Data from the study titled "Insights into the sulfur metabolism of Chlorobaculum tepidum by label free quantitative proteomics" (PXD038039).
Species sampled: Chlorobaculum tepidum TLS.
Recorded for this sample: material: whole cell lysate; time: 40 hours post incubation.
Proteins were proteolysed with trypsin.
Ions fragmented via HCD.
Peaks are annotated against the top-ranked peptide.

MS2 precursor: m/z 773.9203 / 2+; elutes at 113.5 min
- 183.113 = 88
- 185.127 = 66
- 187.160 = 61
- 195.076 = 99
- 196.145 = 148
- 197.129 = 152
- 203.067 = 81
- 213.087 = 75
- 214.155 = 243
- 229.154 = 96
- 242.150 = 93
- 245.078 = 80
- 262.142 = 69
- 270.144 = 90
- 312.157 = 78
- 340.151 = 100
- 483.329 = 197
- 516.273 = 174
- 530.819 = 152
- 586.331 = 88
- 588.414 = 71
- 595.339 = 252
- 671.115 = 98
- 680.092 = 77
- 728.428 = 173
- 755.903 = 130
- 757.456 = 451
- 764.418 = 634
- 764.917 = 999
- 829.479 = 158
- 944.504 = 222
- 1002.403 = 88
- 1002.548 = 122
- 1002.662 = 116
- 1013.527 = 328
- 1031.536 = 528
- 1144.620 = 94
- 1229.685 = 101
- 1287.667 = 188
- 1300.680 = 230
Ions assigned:
| m/z | ion |
|---|---|
| 185.127 | internal IA |
| 203.067 | internal DS |
| 229.154 | y2 |
| 483.329 | b5 |
| 516.273 | b11^2+ |
| 728.428 | b8 |
| 764.917 | prec-18^2+ |
| 829.479 | b9 |
| 944.504 | b10 |
| 1013.527 | b11-18 |
| 1031.536 | b11 |
| 1144.620 | b12 |
| 1300.680 | b14-18 |
Match: KVIAASSATDSLSSLP
Probability: 0.90
PTMs: none; Chemical formula: C66H115N17O25; Intensity explained: 46%; Bonds covered: 7 of 15; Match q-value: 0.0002; Measured neutral mass: 1545.826 Da